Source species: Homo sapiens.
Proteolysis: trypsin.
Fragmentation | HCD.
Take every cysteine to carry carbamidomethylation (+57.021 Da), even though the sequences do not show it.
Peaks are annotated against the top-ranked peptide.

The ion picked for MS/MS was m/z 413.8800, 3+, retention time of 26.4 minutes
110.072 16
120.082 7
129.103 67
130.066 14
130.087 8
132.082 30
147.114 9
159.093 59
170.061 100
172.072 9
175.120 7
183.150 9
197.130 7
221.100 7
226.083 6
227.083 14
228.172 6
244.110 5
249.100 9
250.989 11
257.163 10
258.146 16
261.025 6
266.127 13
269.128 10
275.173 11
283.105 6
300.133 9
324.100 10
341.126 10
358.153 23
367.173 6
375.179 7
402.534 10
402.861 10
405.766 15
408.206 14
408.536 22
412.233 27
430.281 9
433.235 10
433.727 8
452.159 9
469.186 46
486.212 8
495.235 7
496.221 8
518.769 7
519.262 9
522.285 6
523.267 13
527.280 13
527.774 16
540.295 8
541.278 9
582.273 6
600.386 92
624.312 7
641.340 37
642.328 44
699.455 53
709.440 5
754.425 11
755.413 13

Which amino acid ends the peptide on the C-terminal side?
K, that is, lysine.

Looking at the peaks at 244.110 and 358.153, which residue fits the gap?
The distance between the peaks is 114.043, which fits the residue mass of asparagine (N), 114.043.

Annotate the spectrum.
147.114	y(1) +K
275.173	y(2) +Q
412.233	y(3) +H
540.295	y(4) +Q
641.340	y(5) +T
754.425	y(6) +L
527.280	y(9)++ +GNQ
244.110	b(2) +WG
358.153	b(3) +N
486.212	b(4) +Q
129.103	y(1)-H2O
130.087	y(1)-NH3
257.163	y(2)-H2O
258.146	y(2)-NH3
522.285	y(4)-H2O
523.267	y(4)-NH3
624.312	y(5)-NH3
433.235	y(7)-NH3++
518.769	y(9)-NH3++
341.126	b(3)-NH3
469.186	b(4)-NH3
582.273	b(5)-NH3
408.206	precursor-NH3+++
300.133	internal-GNQ
367.173	internal-TQH
495.235	internal-TQHQ
110.072	imm H
159.093	imm W

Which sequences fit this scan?
1. WGNQLTQHQK | 90%

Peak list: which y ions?
y1, y2, y3, y4, y5, y6 and y9.